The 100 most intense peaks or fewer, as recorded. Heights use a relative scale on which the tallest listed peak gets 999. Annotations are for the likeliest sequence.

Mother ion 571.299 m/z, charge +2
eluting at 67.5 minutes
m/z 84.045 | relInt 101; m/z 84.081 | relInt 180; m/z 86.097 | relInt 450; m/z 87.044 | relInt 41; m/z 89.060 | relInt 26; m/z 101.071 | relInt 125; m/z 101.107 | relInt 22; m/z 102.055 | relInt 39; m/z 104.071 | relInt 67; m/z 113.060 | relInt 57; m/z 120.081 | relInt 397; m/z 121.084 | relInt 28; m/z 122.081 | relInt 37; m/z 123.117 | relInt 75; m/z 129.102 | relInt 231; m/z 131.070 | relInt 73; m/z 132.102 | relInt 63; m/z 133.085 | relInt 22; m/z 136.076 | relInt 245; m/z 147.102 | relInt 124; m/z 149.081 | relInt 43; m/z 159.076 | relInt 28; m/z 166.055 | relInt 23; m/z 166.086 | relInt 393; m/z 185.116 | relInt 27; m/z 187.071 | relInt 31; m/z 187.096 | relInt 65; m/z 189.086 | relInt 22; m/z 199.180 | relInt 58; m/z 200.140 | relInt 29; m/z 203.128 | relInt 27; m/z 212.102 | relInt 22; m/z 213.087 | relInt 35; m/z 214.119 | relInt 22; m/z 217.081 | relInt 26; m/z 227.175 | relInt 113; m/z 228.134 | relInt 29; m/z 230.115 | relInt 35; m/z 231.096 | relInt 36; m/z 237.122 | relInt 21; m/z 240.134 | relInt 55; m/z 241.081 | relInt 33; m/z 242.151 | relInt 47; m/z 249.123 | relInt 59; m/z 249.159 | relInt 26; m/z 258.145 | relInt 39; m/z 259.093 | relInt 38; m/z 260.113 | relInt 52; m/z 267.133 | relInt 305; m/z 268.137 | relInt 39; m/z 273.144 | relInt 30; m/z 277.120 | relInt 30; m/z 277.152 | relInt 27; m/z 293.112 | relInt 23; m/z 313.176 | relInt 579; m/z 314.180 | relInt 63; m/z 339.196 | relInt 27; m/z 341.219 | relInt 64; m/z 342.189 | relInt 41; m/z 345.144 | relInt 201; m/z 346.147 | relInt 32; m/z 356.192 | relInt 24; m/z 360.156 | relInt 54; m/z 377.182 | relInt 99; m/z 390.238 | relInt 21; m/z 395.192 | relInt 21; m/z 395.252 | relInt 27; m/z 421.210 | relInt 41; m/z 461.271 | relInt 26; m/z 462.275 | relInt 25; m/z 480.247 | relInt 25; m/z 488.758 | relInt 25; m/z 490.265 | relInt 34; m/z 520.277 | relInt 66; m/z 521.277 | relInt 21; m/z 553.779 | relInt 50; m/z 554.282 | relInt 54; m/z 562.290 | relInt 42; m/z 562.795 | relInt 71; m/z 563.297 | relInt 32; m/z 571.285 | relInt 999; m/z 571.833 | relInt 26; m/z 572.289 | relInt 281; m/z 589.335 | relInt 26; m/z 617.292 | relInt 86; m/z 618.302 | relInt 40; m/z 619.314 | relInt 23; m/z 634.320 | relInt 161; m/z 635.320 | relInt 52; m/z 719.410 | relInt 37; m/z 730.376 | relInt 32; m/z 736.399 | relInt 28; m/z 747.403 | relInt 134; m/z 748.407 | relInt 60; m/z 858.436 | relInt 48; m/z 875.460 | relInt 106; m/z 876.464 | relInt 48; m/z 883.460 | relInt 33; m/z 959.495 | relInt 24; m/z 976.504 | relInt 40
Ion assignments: 166.086 y1 +F | 267.133 y2 +T | 395.192 y3 +Q | 258.145 b2 +KE | 421.210 b3 +Y | 520.277 b4 +V | 634.320 b5 +N | 747.403 b6 +I | 875.460 b7 +Q | 976.504 b8 +T | 488.758 b8(2+) | 249.123 y2-H2O | 377.182 y3-H2O | 490.265 y4-H2O | 240.134 b2-H2O | 617.292 b5-NH3 | 730.376 b6-NH3 | 858.436 b7-NH3 | 480.247 b8-NH3(2+) | 101.107 a1 | 719.410 a6 | 562.290 p-H2O(2+) | 200.140 internal NI-CO | 212.102 internal QT-H2O | 214.119 internal VN | 228.134 internal NI | 230.115 internal QT | 242.151 internal IQ | 293.112 internal EY | 356.192 internal NIQ | 84.045 Imm-E-H2O | 84.081 Imm-K-NH3 | 86.097 Imm-L/I | 101.071 Imm-Q | 102.055 Imm-E | 120.081 Imm-F | 136.076 Imm-Y | 121.084 Imm-F 13C | 268.137 y2 13C | 521.277 b4 13C | 635.320 b5 13C | 748.407 b6 13C | 876.464 b7 13C
Peptide: KEYVNIQTF, almost certain, 99%
Explained intensity: 47% | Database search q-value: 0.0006 | Protein's organism: Homo sapiens | Precursor neutral mass: 1140.583 Da | Order not shown by the fragments: K1-E2

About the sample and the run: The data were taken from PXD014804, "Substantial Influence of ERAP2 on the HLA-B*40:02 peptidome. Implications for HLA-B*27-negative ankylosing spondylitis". The sample was prepared from Homo sapiens. The sample: strain: HMy2.C1R transfected with HLA-B*40:02; material: B lymphoblastoid cells; extract: HLA class I-bound peptides (W6/32 immunoaffinity, acid elution). A protease was not used on the sample before the peptides were measured. Recorded with HCD fragmentation (instrument: Q Exactive).